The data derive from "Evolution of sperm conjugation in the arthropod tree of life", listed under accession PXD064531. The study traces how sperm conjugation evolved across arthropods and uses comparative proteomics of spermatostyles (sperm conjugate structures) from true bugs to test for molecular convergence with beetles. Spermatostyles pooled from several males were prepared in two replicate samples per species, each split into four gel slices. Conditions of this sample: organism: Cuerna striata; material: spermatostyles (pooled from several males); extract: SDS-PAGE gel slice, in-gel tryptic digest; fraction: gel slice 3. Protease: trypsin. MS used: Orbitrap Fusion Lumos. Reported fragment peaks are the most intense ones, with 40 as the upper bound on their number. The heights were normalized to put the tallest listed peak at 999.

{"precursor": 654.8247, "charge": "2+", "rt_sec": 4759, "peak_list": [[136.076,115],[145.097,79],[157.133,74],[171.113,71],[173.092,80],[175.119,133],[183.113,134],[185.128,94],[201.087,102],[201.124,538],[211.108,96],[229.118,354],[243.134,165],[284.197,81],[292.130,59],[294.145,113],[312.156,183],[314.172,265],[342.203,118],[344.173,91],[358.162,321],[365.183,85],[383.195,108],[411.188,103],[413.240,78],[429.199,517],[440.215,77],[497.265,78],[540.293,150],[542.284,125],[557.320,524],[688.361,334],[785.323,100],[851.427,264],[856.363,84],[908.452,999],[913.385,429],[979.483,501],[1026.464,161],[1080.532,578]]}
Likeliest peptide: EVTAGYMPVWR
Assignment confidence: secure, 99%
Other candidates: none close
Modifications: none; Molecular formula: C60H89N15O16S; Monoisotopic mass: 1307.6332 Da; Precursor error: +1.2 ppm; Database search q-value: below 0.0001; Residues the ladder does not order: E1-V2, P8-W10
Explained peaks:
Imm-Y 136.076
internal TA-CO 145.097
internal TA 173.092
y1 175.119
a2 201.124
b2-H2O 211.108
b2 229.118
internal AGY 292.130
b3-H2O 312.156
y2-NH3 344.173
b4-H2O 383.195
b5-H2O 440.215
y4-NH3 540.293
y4 557.320
y5 688.361
y6 851.427
y7 908.452
y8 979.483
y9 1080.532